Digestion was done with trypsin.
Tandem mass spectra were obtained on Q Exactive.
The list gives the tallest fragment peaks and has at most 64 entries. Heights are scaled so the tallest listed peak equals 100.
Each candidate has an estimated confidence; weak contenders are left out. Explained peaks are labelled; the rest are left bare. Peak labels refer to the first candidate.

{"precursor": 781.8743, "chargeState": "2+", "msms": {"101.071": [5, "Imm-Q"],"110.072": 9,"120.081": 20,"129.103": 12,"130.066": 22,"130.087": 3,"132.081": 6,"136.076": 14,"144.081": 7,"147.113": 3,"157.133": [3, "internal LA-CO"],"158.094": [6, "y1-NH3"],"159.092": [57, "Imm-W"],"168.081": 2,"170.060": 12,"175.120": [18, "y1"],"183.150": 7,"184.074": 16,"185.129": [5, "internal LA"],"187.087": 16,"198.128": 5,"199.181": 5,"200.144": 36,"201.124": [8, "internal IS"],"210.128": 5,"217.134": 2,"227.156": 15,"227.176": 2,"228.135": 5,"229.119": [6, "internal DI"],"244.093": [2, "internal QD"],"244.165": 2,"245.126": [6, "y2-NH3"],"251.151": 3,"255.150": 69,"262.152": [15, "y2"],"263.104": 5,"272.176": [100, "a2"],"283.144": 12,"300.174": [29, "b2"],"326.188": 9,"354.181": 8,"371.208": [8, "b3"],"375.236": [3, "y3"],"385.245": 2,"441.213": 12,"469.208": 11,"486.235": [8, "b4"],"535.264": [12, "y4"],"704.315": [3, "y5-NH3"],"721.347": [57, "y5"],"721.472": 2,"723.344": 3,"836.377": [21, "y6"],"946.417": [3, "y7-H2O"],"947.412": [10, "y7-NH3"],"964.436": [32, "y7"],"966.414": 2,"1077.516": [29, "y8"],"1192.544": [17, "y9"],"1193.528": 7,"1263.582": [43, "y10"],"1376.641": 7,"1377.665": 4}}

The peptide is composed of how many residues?
The peptide has 12 residues.

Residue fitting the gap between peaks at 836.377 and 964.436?
The residue mass of glutamine (Q) is 128.059, which matches the gap of 128.059.

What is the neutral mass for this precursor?
By the relation M = (m/z − 1.00728) × 2, M is 1561.734 Da.

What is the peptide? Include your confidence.
WLADIQDWC(cam)ISR, high

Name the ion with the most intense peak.
The peak at m/z 272.176 is the ion a2, which here means the first 2 residues (WL), charge 1+, minus CO.

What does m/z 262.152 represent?
m/z 262.152 is assigned as y2, that is, the last 2 residues (SR), charge 1+.

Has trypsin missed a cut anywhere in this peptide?
No missed sites.